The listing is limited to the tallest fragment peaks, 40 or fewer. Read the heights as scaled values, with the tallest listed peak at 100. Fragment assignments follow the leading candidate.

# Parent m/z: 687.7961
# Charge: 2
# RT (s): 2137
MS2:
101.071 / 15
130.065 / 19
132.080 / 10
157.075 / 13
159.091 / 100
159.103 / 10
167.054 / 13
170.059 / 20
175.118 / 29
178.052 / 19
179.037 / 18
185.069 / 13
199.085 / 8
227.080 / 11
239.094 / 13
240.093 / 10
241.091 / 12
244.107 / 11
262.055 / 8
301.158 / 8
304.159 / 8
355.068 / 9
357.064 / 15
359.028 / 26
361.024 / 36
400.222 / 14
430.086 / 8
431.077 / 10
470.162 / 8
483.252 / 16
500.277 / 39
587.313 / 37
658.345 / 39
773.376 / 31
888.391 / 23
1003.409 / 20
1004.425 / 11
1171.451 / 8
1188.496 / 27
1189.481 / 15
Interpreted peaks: Q immonium 101.071; W immonium 159.091; y1 175.118; b2 244.107; y2 304.159; b4-NH3 470.162; y4-NH3 483.252; y4 500.277; y5 587.313; y6 658.345; y7 773.376; y8 888.391; y9 1003.409; y11 1188.496
Peptide candidates: {"WGQDDDASPVER": 0.99}
Mods: none | Theoretical neutral mass: 1373.5848 Da | Mass error: -5.2 ppm | Explained intensity: 53% | Bonds covered: 10 of 11 | Protein's organism: Nitrospira moscoviensis | Order taken from the database: P9-V10

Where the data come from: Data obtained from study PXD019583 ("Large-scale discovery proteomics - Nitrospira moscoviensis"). Source species: Nitrospira moscoviensis. Conditions of this sample: run type: fraction series; strain: M-1; genome: NZ_CP011801.1; material: cells; medium: NOB mineral salts medium with nitrite; setting: membrane bioreactor, steady state; extract: soluble protein fraction, high pH reversed-phase fractionated; fraction: high pH fraction 1. Peptides were produced with trypsin as the protease. Instrument: Q Exactive.